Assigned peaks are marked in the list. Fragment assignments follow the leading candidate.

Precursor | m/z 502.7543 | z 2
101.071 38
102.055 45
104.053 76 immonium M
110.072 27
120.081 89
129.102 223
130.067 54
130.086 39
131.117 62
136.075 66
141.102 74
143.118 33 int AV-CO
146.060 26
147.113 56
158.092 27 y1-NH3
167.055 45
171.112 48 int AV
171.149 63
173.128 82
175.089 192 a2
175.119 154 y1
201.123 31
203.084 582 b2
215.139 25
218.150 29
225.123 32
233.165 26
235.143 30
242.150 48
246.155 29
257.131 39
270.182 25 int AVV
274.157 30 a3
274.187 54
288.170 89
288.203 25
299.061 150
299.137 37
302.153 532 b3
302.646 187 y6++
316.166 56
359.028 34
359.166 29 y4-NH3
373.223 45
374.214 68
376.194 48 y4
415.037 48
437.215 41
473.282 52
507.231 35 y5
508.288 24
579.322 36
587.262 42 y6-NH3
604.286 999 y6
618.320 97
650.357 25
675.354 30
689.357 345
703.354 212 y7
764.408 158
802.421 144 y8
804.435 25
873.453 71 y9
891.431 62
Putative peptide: MAVVPMSGGR
Confidence in the match: confident, 99%
Mods: none
Precursor mass error: -0.3 ppm
Order not fixed by the main ion series: S7-G9
Likely also present: LQNAASVFR/2 at m/z 503.28, with 242.150: b2, 508.288: y4, 579.322: y5, 650.357: y6, 764.408: y7

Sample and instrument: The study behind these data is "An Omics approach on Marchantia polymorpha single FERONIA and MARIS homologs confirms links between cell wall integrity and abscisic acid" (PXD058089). Source organism: Marchantia polymorpha. Recorded for this sample: run type: fraction series; material: thallus with rhizoids; pooled conditions: Tak-1, Tak-2, Mpfer-1, Mpmri-1; extract: strong cation exchange fractionation; fraction: SCX fraction 7. Protease for the digest: trypsin. Instrument: Q Exactive Plus, HCD.